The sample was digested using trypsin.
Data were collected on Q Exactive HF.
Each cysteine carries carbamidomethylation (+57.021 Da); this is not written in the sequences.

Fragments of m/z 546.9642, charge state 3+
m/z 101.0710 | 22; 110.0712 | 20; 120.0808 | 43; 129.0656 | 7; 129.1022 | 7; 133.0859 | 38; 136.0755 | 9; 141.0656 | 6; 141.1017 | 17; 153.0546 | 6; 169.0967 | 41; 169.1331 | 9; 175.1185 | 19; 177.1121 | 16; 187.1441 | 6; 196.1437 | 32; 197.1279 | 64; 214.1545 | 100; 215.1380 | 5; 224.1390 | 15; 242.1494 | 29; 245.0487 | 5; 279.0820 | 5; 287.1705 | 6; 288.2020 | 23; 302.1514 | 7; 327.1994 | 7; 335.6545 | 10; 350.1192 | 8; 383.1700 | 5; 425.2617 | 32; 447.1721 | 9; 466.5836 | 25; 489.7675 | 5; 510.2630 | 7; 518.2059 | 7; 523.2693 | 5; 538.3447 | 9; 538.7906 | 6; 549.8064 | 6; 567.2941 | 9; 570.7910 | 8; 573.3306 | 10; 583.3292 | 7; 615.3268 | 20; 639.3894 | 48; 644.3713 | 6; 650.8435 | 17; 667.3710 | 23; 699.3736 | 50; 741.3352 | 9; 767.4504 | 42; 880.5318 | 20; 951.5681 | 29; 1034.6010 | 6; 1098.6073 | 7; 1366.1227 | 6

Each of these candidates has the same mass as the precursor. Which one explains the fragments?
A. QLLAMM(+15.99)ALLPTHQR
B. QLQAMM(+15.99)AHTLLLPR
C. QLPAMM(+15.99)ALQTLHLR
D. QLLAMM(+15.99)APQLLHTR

The answer is C.

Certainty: near certain, 99%
Peak annotations: 175.1185 -> y1 +R | 288.2020 -> y2 +L | 425.2617 -> y3 +H | 538.3447 -> y4 +L | 639.3894 -> y5 +T | 767.4504 -> y6 +Q | 880.5318 -> y7 +L | 951.5681 -> y8 +A | 1098.6073 -> y9 +M(+15.99) | 549.8064 -> y9++ | 615.3268 -> y10++ +M | 650.8435 -> y11++ +A | 699.3736 -> y12++ +P | 466.5836 -> y12+++ | 242.1494 -> b2 +QL | 1034.6010 -> y9-CH4SO | 583.3292 -> y10-CH4SO++ | 667.3710 -> y12-CH4SO++ | 224.1390 -> b2-H2O | 523.2693 -> b5-H2O | 741.3352 -> b7-H2O | 101.0710 -> a1 | 214.1545 -> a2 | 141.1017 -> int(PA-CO) | 169.0967 -> int(PA) | 187.1441 -> int(TL-CO) | 197.1279 -> int(TL-H2O) | 215.1380 -> int(TL) | 279.0820 -> int(MM(+15.99)) | 350.1192 -> int(AMM(+15.99)) | 447.1721 -> int(PAMM(+15.99)) | 518.2059 -> int(PAMM(+15.99)A) | 110.0712 -> immonium H